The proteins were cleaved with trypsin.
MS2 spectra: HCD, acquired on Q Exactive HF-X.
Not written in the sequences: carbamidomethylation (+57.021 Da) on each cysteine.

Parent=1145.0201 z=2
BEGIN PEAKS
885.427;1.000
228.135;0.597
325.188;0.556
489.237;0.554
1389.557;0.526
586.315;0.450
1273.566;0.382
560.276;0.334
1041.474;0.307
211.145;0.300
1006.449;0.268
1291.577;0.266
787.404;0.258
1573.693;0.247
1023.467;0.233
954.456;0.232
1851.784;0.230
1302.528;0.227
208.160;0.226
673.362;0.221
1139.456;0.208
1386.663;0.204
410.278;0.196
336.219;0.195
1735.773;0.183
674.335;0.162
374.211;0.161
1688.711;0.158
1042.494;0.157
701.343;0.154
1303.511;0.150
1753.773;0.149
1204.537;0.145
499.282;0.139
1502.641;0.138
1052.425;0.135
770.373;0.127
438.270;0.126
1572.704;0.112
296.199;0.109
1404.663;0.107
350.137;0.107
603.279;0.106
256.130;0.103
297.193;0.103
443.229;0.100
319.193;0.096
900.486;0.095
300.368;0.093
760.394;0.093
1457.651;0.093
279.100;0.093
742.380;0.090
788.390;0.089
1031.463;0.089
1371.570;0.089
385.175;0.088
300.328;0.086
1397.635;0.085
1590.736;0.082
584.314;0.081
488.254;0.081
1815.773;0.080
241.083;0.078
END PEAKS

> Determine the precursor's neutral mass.
Result 2288.026 Da; calc: (m/z − 1.00728) × 2.

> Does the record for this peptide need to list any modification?
Yes. Modification(s): phosphorylation on S12 and a SILAC label on K20.

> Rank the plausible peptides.
INPIYDALSYSS(+79.97)PSDSYQGK(+4.03) (confidence 98%)

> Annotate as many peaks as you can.
208.160 y2; 211.145 internal PI; 228.135 b2; 279.100 internal YD; 297.193 a3; 319.193 y3-NH3; 325.188 b3; 336.219 y3; 350.137 internal YDA; 374.211 internal PIY; 410.278 a4; 438.270 b4; 488.254 internal NPIY; 489.237 internal PIYD; 499.282 y4; 560.276 internal PIYDA; 584.314 b5-NH3; 586.315 y5; 673.362 internal PIYDAL; 701.343 y6; 770.373 b7-NH3; 787.404 b7; 885.427 y8; 900.486 b8; 954.456 y9-H3PO4; 1031.463 y18^2; 1041.474 y10-H3PO4; 1052.425 y9; 1139.456 y10; 1204.537 y11-H3PO4; 1291.577 y12-H3PO4; 1302.528 y11; 1389.557 y12; 1404.663 y13-H3PO4; 1502.641 y13; 1573.693 y14; 1590.736 y15-H3PO4; 1688.711 y15; 1753.773 y16-H3PO4; 1851.784 y16

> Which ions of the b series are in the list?
b2, b3, b4, b7 and b8.

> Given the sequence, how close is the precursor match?
Since the calculated m/z is 1145.0167, the error works out to +3.0 ppm.

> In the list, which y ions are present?
y2, y3, y4, y5, y6, y8, y9, y10, y11, y12, y13, y14, y15, y16 and y18.

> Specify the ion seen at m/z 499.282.
That peak, m/z 499.282, is y4: the last 4 residues (YQGK), charge 1+.